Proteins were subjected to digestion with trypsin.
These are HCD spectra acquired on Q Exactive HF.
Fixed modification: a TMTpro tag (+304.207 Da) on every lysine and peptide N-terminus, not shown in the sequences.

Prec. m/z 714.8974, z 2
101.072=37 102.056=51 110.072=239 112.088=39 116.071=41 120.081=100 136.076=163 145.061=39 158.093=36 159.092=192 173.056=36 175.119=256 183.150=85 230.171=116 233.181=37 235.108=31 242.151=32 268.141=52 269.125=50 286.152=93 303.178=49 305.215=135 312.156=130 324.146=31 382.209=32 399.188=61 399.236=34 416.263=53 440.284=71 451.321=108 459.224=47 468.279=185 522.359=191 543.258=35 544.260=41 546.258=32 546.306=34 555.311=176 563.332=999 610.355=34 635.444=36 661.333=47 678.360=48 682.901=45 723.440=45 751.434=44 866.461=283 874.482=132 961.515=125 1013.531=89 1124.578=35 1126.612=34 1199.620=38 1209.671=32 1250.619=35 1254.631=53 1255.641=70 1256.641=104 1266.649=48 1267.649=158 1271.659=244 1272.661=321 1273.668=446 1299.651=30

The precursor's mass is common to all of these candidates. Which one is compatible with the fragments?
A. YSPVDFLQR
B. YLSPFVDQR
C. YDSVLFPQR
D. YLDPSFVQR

A

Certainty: near certain
Labelled peaks: y4 = 563.332, b5 = 866.461, y1 = 175.119, b1 = 468.279, b2 = 555.311, immonium Y = 136.076, cleaved tag = 305.215, y7 = 874.482, int. PVD = 312.156, y8 = 961.515, immonium F = 120.081, y2-17 = 286.152, b6 = 1013.531, a1 = 440.284, int. SPVD = 399.188, y3 = 416.263, y2 = 303.178, y5 = 678.360, y5-17 = 661.333, int. PVDF = 459.224, a4 = 723.440, b4 = 751.434, immonium R-17 = 112.088, immonium Q = 101.072, y1-17 = 158.093, y3-17 = 399.236, y4-17 = 546.306, b7 = 1126.612, int. LQ = 242.151